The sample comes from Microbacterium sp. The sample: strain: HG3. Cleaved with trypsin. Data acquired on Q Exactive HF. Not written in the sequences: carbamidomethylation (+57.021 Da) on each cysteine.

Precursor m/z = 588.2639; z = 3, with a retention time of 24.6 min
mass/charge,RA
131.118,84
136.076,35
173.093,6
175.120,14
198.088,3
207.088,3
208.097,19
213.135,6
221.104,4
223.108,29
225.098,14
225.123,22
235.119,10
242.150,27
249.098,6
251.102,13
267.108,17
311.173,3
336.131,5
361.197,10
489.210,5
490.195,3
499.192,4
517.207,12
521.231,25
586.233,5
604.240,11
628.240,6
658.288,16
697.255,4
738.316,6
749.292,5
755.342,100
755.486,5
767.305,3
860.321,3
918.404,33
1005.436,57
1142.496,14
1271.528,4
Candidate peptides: {"LQSYEHSYPHCWR": "99%"}
PTMs: only the fixed ones
Calculated monoisotopic mass: 1761.7682 Da
Cleavages seen: 10 of 12
Protein match: Isoleucine--tRNA ligase (ileS, A0A4Y4B5N8)
Position in protein: 434-446
Measured neutral mass: 1761.770 Da
Order not fixed by the main ion series: L1-Q2, S3-Y4
Assignments: {"175.120": "y1+ +R", "361.197": "y2+ +W", "521.231": "y3+ +C", "658.288": "y4+ +H", "755.342": "y5+ +P", "918.404": "y6+ +Y", "1005.436": "y7+ +S", "1142.496": "y8+ +H", "1271.528": "y9+ +E", "242.150": "b2+ +LQ", "738.316": "y5-NH3+", "225.123": "b2-NH3+", "311.173": "b3-H2O+", "207.088": "HS-H2O internal", "223.108": "SY-CO internal", "225.098": "HS internal", "235.119": "PH internal", "249.098": "EH-H2O internal", "251.102": "SY internal", "267.108": "EH internal", "517.207": "SYEH internal", "136.076": "imm. Y"}